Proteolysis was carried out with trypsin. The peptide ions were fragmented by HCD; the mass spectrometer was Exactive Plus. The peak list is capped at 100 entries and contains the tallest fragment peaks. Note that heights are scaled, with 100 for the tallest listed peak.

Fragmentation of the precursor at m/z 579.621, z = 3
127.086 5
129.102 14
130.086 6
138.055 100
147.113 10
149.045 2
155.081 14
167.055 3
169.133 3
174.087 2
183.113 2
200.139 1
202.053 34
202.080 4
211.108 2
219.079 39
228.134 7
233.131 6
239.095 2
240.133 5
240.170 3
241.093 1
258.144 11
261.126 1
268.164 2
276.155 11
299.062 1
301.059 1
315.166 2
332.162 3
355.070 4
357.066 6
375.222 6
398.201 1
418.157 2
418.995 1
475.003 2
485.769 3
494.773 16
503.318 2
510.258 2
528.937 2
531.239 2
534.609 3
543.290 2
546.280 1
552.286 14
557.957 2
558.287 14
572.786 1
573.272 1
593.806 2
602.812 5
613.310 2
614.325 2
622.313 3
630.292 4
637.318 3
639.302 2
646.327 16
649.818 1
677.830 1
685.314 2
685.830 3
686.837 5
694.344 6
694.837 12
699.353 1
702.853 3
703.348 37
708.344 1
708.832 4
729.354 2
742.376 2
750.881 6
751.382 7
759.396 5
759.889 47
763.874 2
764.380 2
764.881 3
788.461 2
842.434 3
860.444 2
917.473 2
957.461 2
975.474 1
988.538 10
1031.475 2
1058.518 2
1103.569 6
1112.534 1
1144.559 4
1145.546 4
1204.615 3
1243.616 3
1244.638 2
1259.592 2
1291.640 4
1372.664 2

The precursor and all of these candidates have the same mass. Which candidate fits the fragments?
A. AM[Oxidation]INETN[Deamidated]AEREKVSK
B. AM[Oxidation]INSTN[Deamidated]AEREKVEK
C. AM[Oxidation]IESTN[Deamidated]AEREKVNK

B = AM[Oxidation]INSTN[Deamidated]AEREKVEK. The b and y ion matches total 7 for A, 17 for B and 5 for C.

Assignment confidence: 0.99
Matched peaks: 129.102 y(1)-H2O, 130.086 y(1)-NH3, 147.113 y(1), 155.081 b(2)-CH4SO, 174.087 internal NS-CO, 200.139 internal IN-CO, 202.080 internal NS, 219.079 b(2), 228.134 internal IN, 233.131 internal M[Oxidation]I-CO, 258.144 y(2)-H2O, 261.126 internal M[Oxidation]I, 268.164 b(3)-CH4SO, 276.155 y(2), 315.166 internal INS, 332.162 b(3), 375.222 y(3), 418.157 internal NSTN[Deamidated], 485.769 y(8)-H2O 2+, 494.773 y(8) 2+, 503.318 y(4), 543.290 internal EREK, 552.286 y(9) 2+, 558.287 precursor-CH4SO 3+, 593.806 y(10)-H2O 2+, 602.812 y(10) 2+, 637.318 y(11)-H2O 2+, 646.327 y(11) 2+, 685.314 b(7)-CH4SO, 694.344 y(12)-H2O 2+, 694.837 y(12)-NH3 2+, 703.348 y(12) 2+, 750.881 y(13)-H2O 2+, 751.382 y(13)-NH3 2+, 759.889 y(13) 2+, 788.461 y(6), 988.538 y(8), 1103.569 y(9), 1204.615 y(10), 1291.640 y(11)